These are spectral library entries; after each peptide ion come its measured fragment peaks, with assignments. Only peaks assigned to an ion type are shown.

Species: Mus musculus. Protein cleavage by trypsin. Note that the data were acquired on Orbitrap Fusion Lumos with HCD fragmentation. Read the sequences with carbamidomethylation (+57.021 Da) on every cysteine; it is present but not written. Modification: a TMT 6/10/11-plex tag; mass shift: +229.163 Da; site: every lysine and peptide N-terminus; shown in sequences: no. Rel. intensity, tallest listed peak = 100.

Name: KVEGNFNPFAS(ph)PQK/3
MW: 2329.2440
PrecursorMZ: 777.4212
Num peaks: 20
120.081 15 imm F
230.170 100 tag ion
335.709 8 y4-H3PO4^2+
376.276 69 y1
408.274 17 b3^2+
436.786 8 b4^2+
493.806 30 b5^2+
504.335 15 y2
567.341 19 b6^2+
587.429 11 b1
601.388 49 y3
615.851 13 b7-NH3^2+
624.362 66 b7^2+
670.410 14 y4-H3PO4
741.448 34 y5-H3PO4
815.541 10 b3
888.514 9 y6-H3PO4
985.571 21 y7-H3PO4
986.602 15 b5
1247.718 32 b7
Reliability: confident

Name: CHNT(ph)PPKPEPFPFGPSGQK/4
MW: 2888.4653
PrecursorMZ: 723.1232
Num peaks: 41
155.082 13 int(GP)
157.097 10 int(PS-CO)
185.092 9 int(PS)
217.134 65 int(PF-CO)
227.103 14 int(PE)
230.170 86 tag ion
242.113 9 int(GPS)
245.128 25 int(PF)
302.150 15 int(PFG)
321.155 21 b3^2+
324.156 16 int(PEP)
362.674 55 b4-H3PO4^2+
373.224 39 y5^2+
376.276 70 y1
390.201 27 b1
401.735 19 y6^2+
411.662 15 b4^2+
455.318 18 int(PK)
487.307 9 y2-NH3
499.265 10 a2
504.334 31 y2
523.796 18 y8^2+
527.260 33 b2
533.930 8 b9^3+
552.371 34 int(PPK)
561.356 94 y3
630.378 9 y4-H2O
638.355 36 b7-H3PO4^2+
641.302 42 b3
648.388 94 y4
681.413 13 int(PKPE)
687.344 20 b7^2+
745.441 76 y5
751.403 21 b9-H3PO4^2+
778.466 36 int(PPKPE)
800.390 12 b9^2+
802.462 100 y6
873.462 23 b11-H3PO4^2+
922.451 14 b11^2+
949.529 34 y7
1046.581 26 y8
Reliability: confident